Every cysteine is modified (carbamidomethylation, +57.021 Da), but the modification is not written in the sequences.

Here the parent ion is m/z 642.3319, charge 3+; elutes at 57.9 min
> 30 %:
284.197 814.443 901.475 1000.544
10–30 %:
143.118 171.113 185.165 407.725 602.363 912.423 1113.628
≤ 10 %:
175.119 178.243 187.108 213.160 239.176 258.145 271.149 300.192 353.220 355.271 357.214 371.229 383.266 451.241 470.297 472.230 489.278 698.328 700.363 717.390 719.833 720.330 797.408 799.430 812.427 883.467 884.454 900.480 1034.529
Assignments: 700.363 [y6], 799.430 [y7 +V], 900.480 [y8 +T], 472.230 [b3 +REW], 698.328 [b5 +PE], 912.423 [b7 +VD]
Ranked matches: {"REWPEVDITVSHEISK": "90%"}
Chemical formula: C85H133N23O28; Calculated mass: 1923.9690 Da; Mass error: +2.5 ppm; Intensity explained: 6%; Bond coverage: 6 of 15; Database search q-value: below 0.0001; Order not fixed by the main ion series: R1-W3, P4-E5, V6-D7, S11-K16
Probable co-eluting peptide: AVIVSPDLGGVTR, 2+, precursor 642.37. Ions: 171.113 [b2], 175.119 [y1], 284.197 [b3], 383.266 [b4], 470.297 [b5], 489.278 [y5], 602.363 [y6], 717.390 [y7], 814.443 [y8], 901.475 [y9], 1000.544 [y10], 1113.628 [y11]

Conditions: Sample from Moorella thermoacetica ATCC 39073. Experimental condition: strain: ATCC 39073. Protease: trypsin. Peptides were fragmented with HCD and the spectra were recorded on Orbitrap Fusion Lumos.